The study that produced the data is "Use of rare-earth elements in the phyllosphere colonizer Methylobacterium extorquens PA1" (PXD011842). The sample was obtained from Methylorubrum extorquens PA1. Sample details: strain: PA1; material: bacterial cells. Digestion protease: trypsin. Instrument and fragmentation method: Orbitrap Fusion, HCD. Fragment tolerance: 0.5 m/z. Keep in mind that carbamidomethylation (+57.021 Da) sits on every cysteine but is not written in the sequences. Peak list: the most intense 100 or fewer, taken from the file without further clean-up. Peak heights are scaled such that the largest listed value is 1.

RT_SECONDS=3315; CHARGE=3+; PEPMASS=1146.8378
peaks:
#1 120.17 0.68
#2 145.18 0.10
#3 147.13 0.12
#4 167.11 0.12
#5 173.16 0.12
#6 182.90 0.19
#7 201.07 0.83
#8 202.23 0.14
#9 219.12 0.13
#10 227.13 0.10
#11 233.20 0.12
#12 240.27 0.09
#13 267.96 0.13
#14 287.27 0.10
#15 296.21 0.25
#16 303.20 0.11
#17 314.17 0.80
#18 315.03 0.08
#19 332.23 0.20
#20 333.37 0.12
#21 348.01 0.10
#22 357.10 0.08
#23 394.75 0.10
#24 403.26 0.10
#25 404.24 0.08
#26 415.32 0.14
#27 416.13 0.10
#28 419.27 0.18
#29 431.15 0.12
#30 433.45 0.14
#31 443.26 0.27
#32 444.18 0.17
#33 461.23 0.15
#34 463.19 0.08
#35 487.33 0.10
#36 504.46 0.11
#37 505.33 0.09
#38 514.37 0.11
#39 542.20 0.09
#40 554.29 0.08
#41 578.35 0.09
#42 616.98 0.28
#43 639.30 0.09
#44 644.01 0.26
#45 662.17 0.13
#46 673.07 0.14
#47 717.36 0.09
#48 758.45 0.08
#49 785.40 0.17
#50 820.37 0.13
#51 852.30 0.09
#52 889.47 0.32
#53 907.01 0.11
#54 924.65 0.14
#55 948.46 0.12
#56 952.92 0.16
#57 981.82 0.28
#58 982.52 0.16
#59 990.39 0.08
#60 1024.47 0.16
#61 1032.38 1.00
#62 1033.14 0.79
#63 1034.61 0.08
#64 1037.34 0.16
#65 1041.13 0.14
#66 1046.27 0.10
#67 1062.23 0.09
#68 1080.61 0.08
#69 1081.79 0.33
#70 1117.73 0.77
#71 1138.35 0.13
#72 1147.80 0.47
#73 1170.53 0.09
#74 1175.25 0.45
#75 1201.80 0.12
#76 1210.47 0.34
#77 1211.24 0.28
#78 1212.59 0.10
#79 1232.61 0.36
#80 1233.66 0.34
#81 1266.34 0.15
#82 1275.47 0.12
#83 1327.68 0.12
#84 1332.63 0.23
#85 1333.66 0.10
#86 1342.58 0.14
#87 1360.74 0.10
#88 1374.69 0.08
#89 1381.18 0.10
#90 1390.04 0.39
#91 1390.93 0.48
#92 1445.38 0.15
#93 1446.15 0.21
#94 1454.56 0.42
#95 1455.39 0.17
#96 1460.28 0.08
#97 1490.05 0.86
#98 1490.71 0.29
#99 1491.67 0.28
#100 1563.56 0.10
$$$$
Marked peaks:
mz,ion
147.13,y_1
167.11,y_3 2+
1232.61,y_12
1360.74,y_13
924.65,y_18 2+
952.92,y_19 2+
981.82,y_20 2+
1032.38,y_21 2+
1081.79,y_22 2+
1210.47,y_25 2+
1390.04,y_28 2+
1454.56,y_29 2+
1490.05,y_30 2+
201.07,b_2
314.17,b_3
461.23,b_4
1342.58,y_13-H2O
296.21,b_3-H2O
443.26,b_4-H2O
514.37,b_5-H2O
758.45,b_7-H2O
173.16,a_2
616.98,y_12 2+ or y_18 3+
1563.56,y_31 2+ or a_16
120.17,imm F
1233.66,y_12 M+1
Interpretation: EALFAEDDEADAVTGGAATDEKPSESNNEAAADK, very strong, 99%
Monoisotopic mass: 3437.4866 Da; Error: +1.4 ppm; Explained intensity: 42%; Organism: Methylorubrum extorquens; Neutral mass: 3437.492 Da; Residues whose order the peaks leave open: E1-A2, D7-E9, A10-A12, A17-E21, P23-A31, A32-D33